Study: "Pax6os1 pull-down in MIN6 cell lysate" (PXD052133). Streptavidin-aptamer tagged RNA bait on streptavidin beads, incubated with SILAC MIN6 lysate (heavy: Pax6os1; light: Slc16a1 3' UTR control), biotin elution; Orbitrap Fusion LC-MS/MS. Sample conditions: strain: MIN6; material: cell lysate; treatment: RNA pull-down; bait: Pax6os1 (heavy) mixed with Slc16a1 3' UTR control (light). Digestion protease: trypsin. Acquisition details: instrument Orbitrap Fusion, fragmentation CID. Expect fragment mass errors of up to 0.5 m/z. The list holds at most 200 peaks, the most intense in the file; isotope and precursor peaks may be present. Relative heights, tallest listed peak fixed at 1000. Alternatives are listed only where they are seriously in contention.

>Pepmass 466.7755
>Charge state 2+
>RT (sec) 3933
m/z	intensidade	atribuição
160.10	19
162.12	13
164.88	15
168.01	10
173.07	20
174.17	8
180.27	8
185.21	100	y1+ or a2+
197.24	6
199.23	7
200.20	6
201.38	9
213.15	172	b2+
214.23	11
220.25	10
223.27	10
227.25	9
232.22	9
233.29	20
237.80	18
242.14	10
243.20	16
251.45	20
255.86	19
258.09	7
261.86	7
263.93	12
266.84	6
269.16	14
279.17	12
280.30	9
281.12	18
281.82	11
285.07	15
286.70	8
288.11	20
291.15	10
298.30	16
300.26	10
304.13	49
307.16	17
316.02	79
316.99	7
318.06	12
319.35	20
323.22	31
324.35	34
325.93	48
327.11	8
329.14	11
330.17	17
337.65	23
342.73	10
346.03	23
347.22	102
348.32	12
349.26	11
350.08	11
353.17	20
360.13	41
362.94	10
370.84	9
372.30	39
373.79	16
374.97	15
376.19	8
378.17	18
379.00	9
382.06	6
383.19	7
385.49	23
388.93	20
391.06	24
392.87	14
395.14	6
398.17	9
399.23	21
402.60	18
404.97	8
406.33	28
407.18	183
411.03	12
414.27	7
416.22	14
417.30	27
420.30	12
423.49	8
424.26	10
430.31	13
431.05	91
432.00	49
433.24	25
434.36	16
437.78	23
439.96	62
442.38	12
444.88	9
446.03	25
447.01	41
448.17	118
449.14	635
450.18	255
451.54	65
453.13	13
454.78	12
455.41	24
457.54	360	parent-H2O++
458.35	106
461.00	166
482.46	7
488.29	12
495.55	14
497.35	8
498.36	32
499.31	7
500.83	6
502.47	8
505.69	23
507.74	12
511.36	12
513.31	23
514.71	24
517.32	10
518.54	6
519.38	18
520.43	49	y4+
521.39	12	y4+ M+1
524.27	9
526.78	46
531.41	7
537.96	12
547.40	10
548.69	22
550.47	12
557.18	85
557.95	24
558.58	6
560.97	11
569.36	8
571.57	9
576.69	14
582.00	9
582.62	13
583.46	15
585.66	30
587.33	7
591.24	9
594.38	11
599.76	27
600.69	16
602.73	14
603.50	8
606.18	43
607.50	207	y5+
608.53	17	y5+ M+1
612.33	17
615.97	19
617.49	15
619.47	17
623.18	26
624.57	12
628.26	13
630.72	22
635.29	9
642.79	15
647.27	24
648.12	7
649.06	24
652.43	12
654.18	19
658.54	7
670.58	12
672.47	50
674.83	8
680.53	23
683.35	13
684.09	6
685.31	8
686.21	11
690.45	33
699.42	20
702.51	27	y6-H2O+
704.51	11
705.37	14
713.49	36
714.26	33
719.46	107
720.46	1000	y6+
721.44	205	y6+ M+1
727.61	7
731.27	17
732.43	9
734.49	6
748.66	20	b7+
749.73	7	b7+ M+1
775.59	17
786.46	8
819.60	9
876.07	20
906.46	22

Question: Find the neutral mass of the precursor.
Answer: 931.536 Da, obtained as 2 × (m/z − 1.00728).

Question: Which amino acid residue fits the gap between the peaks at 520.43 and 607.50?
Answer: Peak-to-peak difference 87.07; matches serine (S), residue mass 87.03.

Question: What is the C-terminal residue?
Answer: Arginine, i.e. R.

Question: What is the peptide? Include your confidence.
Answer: LVLSSTFR[+10.0083] (95%)